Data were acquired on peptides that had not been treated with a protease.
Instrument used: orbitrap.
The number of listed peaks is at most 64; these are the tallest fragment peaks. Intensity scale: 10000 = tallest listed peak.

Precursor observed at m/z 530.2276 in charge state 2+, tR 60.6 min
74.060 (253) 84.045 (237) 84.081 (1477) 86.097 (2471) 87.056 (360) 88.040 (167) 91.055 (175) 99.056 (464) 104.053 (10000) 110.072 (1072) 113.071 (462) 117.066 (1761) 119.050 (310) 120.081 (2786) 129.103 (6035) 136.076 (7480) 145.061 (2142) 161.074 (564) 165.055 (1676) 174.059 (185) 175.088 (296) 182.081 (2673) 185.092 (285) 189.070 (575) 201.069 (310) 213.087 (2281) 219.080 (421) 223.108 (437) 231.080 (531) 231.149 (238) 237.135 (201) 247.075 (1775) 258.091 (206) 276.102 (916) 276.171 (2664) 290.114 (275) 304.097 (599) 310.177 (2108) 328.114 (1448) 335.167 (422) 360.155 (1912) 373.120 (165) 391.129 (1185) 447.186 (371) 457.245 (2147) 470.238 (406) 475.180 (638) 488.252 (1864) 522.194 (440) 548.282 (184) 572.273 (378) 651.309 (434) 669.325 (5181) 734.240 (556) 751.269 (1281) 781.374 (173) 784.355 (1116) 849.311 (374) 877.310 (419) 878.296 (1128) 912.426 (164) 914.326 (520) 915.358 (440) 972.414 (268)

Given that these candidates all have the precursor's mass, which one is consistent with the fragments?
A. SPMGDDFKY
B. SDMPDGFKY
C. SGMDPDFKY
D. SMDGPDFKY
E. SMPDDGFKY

Which one? C, SGMDPDFKY. Count the b and y ions that match: 6 for A, 4 for B, 11 for C, 9 for D and 5 for E.

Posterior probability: 99%
Peak annotations:
  182.081 y1
  310.177 y2
  457.245 y3
  572.273 y4
  669.325 y5
  335.167 y5^2+
  784.355 y6
  972.414 y8
  145.061 b2
  276.102 b3
  391.129 b4
  651.309 y5-18
  258.091 b3-18
  373.120 b4-18
  117.066 a2
  161.074 int GM-28
  185.092 int DP-28
  189.070 int GM
  213.087 int DP
  219.080 int MD-28
  247.075 int MD
  276.171 int FK
  304.097 int GMD
  328.114 int DPD
  360.155 int PDF
  475.180 int DPDF
  488.252 int PDFK
  84.081 Imm-K-17
  88.040 Imm-D
  104.053 Imm-M
  120.081 Imm-F
  136.076 Imm-Y